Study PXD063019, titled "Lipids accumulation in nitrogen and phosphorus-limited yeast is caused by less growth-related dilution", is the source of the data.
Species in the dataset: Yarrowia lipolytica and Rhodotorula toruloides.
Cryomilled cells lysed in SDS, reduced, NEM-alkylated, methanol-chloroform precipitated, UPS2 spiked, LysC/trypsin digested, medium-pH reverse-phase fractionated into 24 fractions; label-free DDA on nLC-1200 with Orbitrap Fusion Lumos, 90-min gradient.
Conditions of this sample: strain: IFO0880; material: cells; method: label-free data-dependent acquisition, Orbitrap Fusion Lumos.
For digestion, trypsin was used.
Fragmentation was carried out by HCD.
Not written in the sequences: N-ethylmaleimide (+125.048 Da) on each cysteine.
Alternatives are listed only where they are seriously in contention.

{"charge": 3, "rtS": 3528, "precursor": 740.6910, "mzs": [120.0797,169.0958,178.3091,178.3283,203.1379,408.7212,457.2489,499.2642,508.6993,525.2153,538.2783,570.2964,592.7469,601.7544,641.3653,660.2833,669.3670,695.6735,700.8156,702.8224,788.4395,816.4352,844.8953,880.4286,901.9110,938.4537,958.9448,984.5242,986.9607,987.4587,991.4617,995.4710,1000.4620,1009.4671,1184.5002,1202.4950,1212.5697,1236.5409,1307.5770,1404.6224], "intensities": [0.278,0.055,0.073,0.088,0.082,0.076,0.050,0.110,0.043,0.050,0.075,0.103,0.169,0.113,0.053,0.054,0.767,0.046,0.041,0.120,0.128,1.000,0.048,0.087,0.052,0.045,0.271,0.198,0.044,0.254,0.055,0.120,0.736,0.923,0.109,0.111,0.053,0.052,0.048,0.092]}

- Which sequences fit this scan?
  - RINDAVFPACQGGPHNNTIA, near certain

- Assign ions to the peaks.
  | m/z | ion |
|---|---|
| 203.1379 | y2 |
| 880.4286 | y9 |
| 1236.5409 | y11 |
| 1307.5770 | y12 |
| 1404.6224 | y13 |
| 702.8224 | y13 2+ |
| 499.2642 | b4 |
| 570.2964 | b5 |
| 669.3670 | b6 |
| 816.4352 | b7 |
| 408.7212 | b7 2+ |
| 457.2489 | b8 2+ |
| 984.5242 | b9 |
| 1212.5697 | b10 |
| 844.8953 | b15 2+ |
| 901.9110 | b16 2+ |
| 958.9448 | b17 2+ |
| 1009.4671 | b18 2+ |
| 991.4617 | y10-NH3 |
| 1000.4620 | b18-H2O 2+ |
| 788.4395 | a7 |
| 169.0958 | int(PA) |
| 525.2153 | int(PACQ) |
| 120.0797 | Imm-F |

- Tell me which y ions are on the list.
  y2, y9, y11, y12 and y13.

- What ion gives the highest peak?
  The signal at m/z 816.4352 corresponds to b7, namely the first 7 residues (RINDAVF), charge 1+.